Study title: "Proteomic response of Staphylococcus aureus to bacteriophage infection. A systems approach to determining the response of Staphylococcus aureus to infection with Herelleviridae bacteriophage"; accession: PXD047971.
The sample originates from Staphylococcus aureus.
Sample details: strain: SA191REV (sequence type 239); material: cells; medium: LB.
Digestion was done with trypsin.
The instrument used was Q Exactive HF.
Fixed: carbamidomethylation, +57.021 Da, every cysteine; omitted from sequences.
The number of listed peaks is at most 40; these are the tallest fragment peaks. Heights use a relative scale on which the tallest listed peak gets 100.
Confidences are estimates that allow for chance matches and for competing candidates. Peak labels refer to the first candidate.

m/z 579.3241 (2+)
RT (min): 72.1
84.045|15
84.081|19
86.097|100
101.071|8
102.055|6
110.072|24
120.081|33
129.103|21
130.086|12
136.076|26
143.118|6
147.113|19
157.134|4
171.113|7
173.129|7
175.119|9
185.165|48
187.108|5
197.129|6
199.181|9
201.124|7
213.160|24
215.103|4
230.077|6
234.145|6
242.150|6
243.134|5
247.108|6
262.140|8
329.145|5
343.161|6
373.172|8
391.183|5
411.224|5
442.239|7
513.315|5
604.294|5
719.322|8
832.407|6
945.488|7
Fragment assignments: y(1)+ at 147.113; y(2)+ at 262.140; y(3)+ at 391.183; y(5)+ at 604.294; y(6)+ at 719.322; y(7)+ at 832.407; y(8)+ at 945.488; b(2)+ at 213.160; y(1)-H2O+ at 129.103; y(1)-NH3+ at 130.086; y(3)-H2O+ at 373.172; a(2)+ at 185.165; internal DN at 230.077; internal DNV at 329.145; internal LDN at 343.161; Imm-E-H2O at 84.045; Imm-K-NH3 at 84.081; Imm-L/I at 86.097; Imm-E at 102.055
Best match: IVLLDNVEDK (0.99)
Modified residues: none
Formula: C51H88N12O18
Calculated monoisotopic mass: 1156.6340 Da
Cleavages seen: 7 of 9
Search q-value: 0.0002
Order not shown by the fragments: I1-V2, N6-V7